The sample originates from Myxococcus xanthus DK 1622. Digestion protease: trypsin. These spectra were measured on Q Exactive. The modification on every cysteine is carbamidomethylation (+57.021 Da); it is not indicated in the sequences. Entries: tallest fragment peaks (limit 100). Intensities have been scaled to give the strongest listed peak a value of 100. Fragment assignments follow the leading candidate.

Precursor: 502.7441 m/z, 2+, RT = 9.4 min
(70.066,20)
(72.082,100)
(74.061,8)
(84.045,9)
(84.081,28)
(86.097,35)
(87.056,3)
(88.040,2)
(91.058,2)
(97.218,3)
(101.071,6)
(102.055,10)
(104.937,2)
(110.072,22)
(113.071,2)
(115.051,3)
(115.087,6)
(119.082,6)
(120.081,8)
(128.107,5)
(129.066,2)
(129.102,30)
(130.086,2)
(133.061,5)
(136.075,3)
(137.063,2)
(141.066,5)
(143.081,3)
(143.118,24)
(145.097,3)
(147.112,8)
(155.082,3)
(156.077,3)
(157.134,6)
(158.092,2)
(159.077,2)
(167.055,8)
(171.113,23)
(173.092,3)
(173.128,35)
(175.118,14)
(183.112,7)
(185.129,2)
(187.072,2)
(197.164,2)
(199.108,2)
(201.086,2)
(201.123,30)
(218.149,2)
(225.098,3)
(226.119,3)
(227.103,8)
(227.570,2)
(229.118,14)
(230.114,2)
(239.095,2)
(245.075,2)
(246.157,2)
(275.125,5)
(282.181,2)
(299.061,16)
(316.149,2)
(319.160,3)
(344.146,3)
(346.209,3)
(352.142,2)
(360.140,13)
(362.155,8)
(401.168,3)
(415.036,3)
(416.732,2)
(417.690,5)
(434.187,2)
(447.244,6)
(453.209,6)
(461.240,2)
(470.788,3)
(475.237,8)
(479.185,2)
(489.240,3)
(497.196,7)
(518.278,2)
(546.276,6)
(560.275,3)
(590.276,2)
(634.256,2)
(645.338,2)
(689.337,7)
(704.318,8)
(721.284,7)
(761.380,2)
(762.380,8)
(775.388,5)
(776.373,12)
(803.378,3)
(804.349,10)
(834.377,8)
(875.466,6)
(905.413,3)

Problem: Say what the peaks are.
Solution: 70.07 is immonium P; 72.08 is immonium V; 84.05 is immonium E-H2O; 86.10 is immonium L/I; 88.04 is immonium D; 102.06 is immonium E; 110.07 is immonium H; 143.12 is a2; 171.11 is b2; 245.08 is y2-H2O; 344.15 is internal SHH-H2O; 352.14 is y6-H2O++; 360.14 is y3; 362.16 is internal SHH; 417.69 is y7++; 453.21 is y8++; 475.24 is internal LSHH; 479.19 is y4-H2O; 497.20 is y4; 634.26 is y5; 645.34 is b6; 721.28 is y6; 834.38 is y7; 905.41 is y8

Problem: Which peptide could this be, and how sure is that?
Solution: VALSHHPED
Estimated probability: 99%

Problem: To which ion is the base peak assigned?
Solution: The identity of the m/z 72.082 peak is immonium V: the immonium ion of valine.